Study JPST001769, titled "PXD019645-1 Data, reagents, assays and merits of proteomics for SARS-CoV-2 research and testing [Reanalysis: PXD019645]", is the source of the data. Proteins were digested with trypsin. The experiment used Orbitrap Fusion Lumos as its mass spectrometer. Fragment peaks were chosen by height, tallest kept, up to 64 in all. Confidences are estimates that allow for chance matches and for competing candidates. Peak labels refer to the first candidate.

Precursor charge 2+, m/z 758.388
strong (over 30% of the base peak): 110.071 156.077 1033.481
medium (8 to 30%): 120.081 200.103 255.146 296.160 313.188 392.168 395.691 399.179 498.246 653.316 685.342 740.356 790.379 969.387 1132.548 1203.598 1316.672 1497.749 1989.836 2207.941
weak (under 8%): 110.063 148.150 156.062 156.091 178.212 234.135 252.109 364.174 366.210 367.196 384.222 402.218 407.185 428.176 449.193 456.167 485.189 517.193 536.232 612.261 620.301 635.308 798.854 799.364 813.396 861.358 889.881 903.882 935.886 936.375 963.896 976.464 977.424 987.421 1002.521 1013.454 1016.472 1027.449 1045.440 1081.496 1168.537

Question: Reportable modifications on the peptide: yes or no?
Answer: No modification to report.

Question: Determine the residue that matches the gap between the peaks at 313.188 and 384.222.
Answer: The gap equals 71.034 and corresponds to alanine (A), which has a residue mass of 71.037.

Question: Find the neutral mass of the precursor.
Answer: 1514.761 Da = 2 × (m/z − 1.00728).

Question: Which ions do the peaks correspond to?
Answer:
110.071,Imm-H
200.103,b2+
296.160,b3-NH3+
313.188,b3+
366.210,b4-H2O+
367.196,b4-NH3+
384.222,b4+
685.342,y6+
813.396,y7+
976.464,y8+
1033.481,y9+
1132.548,y10+
1203.598,y11+
1316.672,y12+

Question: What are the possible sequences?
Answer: QALAVGYQTASHNR (very high)

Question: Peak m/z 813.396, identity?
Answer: m/z 813.396, ion y7+, the last 7 residues (QTASHNR), charge 1+.

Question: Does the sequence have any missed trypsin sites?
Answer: No site was missed.

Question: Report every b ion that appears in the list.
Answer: b2, b3 and b4.

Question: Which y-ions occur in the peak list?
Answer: y6, y7, y8, y9, y10, y11 and y12.